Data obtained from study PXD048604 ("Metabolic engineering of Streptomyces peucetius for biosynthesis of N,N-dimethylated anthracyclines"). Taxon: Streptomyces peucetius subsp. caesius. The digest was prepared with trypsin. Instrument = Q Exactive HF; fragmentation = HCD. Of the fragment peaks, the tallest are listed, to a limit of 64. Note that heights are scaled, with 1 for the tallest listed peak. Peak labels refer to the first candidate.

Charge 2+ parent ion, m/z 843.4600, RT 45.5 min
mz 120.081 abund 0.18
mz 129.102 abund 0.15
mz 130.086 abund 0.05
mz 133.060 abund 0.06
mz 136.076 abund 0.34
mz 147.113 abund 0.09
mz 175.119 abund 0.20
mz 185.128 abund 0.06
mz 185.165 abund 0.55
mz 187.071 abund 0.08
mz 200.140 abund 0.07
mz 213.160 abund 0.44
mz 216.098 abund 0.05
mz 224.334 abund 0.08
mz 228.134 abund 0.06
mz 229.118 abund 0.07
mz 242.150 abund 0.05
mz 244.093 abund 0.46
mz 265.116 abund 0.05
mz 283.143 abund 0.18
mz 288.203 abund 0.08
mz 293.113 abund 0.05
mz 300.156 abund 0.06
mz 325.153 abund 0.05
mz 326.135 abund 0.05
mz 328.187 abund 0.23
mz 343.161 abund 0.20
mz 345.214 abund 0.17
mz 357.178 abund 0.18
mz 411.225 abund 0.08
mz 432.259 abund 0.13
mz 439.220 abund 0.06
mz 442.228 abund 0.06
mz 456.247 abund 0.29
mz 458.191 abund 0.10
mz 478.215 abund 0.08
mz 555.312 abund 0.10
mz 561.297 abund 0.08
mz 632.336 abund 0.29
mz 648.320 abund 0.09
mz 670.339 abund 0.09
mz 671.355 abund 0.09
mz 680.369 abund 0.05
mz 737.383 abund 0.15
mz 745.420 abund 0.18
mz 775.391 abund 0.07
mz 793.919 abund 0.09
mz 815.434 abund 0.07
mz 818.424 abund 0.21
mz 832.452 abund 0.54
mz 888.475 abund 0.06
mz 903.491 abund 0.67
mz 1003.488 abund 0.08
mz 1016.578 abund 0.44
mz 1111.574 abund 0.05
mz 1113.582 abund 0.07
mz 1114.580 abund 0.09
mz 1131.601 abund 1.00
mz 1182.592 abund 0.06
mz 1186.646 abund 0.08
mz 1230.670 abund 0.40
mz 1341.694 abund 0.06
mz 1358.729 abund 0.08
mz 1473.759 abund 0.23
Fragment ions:
* 129.102 = y1-H2O
* 130.086 = y1-NH3
* 147.113 = y1
* 185.128 = LA internal
* 185.165 = a2
* 200.140 = QV-CO internal
* 213.160 = b2
* 216.098 = DQ-CO internal
* 228.134 = QV internal
* 229.118 = LD internal
* 244.093 = DQ internal
* 300.156 = DLA internal
* 328.187 = b3
* 343.161 = DQV internal
* 357.178 = LDQ internal
* 432.259 = y3
* 439.220 = b4-NH3
* 456.247 = b4
* 458.191 = DQVD internal
* 555.312 = b5
* 561.297 = y4
* 632.336 = y5
* 670.339 = b6
* 671.355 = y12-NH3++
* 737.383 = y13++
* 745.420 = y6
* 793.919 = y14++
* 815.434 = y7-NH3
* 832.452 = y7
* 903.491 = y8
* 1016.578 = y9
* 1113.582 = y10-H2O
* 1114.580 = y10-NH3
* 1131.601 = y10
* 1230.670 = y11
* 1341.694 = y12-NH3
* 1358.729 = y12
* 1473.759 = y13
Top hit: VLDQVDLASIAEREK (prob. 0.99)
Mods: none | Monoisotopic mass: 1684.8996 Da | Error: +3.5 ppm | Bond coverage: 13 of 14 | Precursor neutral mass: 1684.905 Da | Residues whose order the peaks leave open: R13-E14